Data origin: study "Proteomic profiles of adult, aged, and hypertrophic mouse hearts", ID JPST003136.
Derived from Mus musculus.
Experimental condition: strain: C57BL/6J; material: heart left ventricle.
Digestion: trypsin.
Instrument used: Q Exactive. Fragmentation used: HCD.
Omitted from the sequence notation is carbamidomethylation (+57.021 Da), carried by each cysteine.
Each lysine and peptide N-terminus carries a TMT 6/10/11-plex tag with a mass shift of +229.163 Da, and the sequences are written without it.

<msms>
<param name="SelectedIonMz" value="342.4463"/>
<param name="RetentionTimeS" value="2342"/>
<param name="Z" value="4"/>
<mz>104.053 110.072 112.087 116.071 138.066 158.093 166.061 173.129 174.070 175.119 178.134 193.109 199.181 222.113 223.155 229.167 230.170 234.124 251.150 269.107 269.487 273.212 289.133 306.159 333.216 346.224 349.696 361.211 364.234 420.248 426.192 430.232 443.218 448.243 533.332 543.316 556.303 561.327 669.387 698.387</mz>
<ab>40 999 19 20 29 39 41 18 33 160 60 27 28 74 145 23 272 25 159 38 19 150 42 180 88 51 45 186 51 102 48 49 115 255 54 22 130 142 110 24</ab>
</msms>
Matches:
1. MSIHLIHMR (0.99)
Mods: only the fixed ones | Molecular formula: C57[13C]4H104N17[15N]O13S2 | Protein match: HIG1 domain family member 1A, mitochondrial (Higd1a, Q9JLR9) | Residues: 56-64 | Organism: Mus musculus
Identified fragments: 110.072 (imm. H); 230.170 (cleaved tag); 448.243 (b2); 361.211 (b1); 306.159 (y2); 175.119 (y1); 251.150 (int. IH); 223.155 (int. IH-CO); 561.327 (b3); 556.303 (y4); 443.218 (y3); 669.387 (y5); 420.248 (a2); 333.216 (a1); 222.113 (y3++); 533.332 (a3); 364.234 (int. IHL); 430.232 (b2-H2O); 426.192 (y3-NH3); 349.696 (b4++); 289.133 (y2-NH3); 104.053 (imm. M); 158.093 (y1-NH3); 269.107 (int. HM); 698.387 (b4); 543.316 (b3-H2O); 269.487 (y6+++); 112.087 (imm. R-NH3)